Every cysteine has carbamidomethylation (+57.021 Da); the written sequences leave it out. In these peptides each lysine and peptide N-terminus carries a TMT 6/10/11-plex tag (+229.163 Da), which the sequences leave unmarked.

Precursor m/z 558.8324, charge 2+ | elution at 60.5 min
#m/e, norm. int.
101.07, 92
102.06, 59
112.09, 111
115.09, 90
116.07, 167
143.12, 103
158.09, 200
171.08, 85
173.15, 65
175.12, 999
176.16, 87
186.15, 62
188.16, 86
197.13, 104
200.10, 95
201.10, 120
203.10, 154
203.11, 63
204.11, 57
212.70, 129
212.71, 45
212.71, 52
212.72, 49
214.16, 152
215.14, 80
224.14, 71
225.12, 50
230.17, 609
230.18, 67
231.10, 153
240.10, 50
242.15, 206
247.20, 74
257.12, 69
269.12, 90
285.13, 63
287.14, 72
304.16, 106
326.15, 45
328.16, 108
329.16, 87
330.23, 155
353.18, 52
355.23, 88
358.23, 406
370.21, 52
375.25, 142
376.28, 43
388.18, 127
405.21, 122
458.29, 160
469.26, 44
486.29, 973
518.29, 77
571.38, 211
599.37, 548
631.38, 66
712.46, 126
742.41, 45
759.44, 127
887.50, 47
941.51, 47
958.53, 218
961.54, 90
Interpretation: QQLITER (confidence 99%)
Mods: only the fixed ones
Formula: C45[13C]4H86N13[15N]O15
Precursor mass error: +0.1 ppm
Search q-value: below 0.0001
Observed mass: 1115.650 Da
Residues the ladder does not order: none
Annotation:
* 175.12 = y(1)
* 304.16 = y(2)
* 405.21 = y(3)
* 518.29 = y(4)
* 631.38 = y(5)
* 759.44 = y(6)
* 358.23 = b(1)
* 486.29 = b(2)
* 599.37 = b(3)
* 712.46 = b(4)
* 158.09 = y(1)-NH3
* 287.14 = y(2)-NH3
* 388.18 = y(3)-NH3
* 742.41 = y(6)-NH3
* 469.26 = b(2)-NH3
* 330.23 = a(1)
* 458.29 = a(2)
* 571.38 = a(3)
* 197.13 = int IT-H2O
* 203.10 = int TE-CO
* 214.16 = int QL-CO
* 215.14 = int IT
* 231.10 = int TE
* 242.15 = int QL
* 355.23 = int QLI
* 101.07 = imm Q
* 102.06 = imm E
* 112.09 = imm R-NH3
* 230.17 = whole tag

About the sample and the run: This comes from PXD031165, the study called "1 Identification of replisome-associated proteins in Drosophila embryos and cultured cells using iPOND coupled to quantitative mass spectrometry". The sample material stems from Drosophila melanogaster. Recorded for this sample: material: whole embryos; time: 3-5 h after egg laying (post-MZT); extract: iPOND streptavidin pull-down of EdU-labelled nascent chromatin; multiplexed conditions: EdU pulse and thymidine chase replicates. Digestion enzyme: trypsin. These are HCD spectra.